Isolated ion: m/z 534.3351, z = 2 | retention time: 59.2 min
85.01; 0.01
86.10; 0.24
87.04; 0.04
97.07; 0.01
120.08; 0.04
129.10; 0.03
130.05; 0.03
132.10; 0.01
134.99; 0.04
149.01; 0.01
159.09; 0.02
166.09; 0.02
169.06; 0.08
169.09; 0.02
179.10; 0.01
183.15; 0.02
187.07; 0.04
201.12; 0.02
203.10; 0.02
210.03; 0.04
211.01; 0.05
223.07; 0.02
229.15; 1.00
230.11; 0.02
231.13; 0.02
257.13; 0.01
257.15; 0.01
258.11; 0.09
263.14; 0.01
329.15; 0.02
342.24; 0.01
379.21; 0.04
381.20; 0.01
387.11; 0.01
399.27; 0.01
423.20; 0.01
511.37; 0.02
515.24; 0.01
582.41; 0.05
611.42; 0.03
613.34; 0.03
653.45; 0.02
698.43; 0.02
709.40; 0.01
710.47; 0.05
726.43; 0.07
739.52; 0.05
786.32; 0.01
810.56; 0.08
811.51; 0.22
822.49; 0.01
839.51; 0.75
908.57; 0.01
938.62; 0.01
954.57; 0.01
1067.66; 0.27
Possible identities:
#1 [Acetyl]-SGAAKRLIPL, probability 99%
Theoretical neutral mass: 1066.6499 Da; Error: +5.4 ppm; Cleavages seen: 9 of 9; Protein match: 10 kDa heat shock protein, mitochondrial (GEV33_006505, A0A8J6HKD6)
What each peak is: 86.10 = imm(L/I), 130.05 = b1, 132.10 = y1, 169.06 = b2-18, 187.07 = b2, 229.15 = y2, 230.11 = a3, 258.11 = b3, 329.15 = b4, 342.24 = y3, 511.37 = internal-KRLI, 611.42 = y5, 613.34 = b6, 698.43 = a7, 709.40 = b7-17, 726.43 = b7, 739.52 = y6, 810.56 = y7, 811.51 = a8, 822.49 = b8-17, 839.51 = b8, 938.62 = y9, 1067.66 = prec

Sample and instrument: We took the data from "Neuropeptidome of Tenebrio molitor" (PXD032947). The sample derives from Tenebrio molitor. Enzyme: none (no digestion step). MS used: Q Exactive.